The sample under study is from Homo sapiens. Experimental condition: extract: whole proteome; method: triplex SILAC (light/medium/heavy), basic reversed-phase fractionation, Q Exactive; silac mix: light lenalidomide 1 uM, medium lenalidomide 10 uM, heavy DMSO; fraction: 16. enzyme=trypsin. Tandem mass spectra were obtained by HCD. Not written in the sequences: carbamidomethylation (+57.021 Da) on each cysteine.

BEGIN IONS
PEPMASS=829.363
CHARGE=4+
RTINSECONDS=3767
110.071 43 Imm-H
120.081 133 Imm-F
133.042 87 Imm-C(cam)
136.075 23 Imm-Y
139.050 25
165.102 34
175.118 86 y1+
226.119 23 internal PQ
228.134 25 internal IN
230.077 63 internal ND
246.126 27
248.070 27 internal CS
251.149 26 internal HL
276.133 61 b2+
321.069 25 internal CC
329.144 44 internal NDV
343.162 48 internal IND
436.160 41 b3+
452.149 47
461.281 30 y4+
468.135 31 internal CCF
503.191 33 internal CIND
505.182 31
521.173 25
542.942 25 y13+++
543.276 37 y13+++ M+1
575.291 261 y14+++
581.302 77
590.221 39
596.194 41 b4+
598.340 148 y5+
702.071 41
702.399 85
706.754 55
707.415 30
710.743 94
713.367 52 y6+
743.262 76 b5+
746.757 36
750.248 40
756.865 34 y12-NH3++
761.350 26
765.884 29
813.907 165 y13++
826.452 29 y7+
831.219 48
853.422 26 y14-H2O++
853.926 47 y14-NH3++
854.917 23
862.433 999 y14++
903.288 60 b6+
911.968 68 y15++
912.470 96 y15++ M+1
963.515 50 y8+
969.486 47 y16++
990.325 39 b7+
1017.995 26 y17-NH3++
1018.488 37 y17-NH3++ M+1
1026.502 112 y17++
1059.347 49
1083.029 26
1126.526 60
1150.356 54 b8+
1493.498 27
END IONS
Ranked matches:
1. FQCCFCSCINDVPPQYFQHLDHTGKR | confident
Cleavages seen: 18 of 25
Organism: Homo sapiens
Residues the ladder does not order: F1-Q2, P14-Q18, T23-K25